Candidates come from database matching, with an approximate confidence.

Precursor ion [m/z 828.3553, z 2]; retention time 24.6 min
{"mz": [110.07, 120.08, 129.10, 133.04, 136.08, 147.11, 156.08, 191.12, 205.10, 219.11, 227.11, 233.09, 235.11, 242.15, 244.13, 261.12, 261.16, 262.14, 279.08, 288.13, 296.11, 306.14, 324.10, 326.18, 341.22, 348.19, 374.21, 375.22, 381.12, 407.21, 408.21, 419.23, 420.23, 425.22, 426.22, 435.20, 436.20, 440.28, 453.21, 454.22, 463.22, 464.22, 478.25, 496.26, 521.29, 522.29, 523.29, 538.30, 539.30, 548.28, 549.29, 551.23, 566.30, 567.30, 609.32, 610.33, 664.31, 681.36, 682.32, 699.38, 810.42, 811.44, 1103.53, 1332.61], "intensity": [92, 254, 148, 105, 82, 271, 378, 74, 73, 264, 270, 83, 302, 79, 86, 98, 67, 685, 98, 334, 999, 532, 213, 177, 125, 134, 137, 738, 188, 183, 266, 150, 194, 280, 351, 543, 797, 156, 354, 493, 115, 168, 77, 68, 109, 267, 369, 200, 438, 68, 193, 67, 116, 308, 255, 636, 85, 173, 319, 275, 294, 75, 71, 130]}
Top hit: C(cam)YGGDSSTEPYIVAH - firm
Elemental formula: C71H102N18O26S; Calculated monoisotopic mass: 1654.6933 Da; Matched intensity: 22%; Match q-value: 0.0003; Cleavage: one end was not made by the enzyme; Order not fixed by the main ion series: C1-Y2, G4-D5, S6-E9, P10-I12
Peak annotations: [(110.07, "immonium H"), (133.04, "a1"), (136.08, "immonium Y"), (156.08, "y1"), (227.11, "y2"), (296.11, "a2"), (324.10, "b2"), (326.18, "y3"), (374.21, "int(PYI)"), (381.12, "b3"), (699.38, "y6"), (810.42, "y7-H2O"), (1103.53, "y10"), (1332.61, "y13")]

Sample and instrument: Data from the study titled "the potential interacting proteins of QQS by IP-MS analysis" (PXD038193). This one is from Arabidopsis thaliana. Conditions of this sample: material: anthers; time: flower stage 12-15; genotype: wild type; extract: anti-FLAG immunoprecipitation. The proteins had been digested by trypsin. Instrument: LTQ (fragmentation by HCD).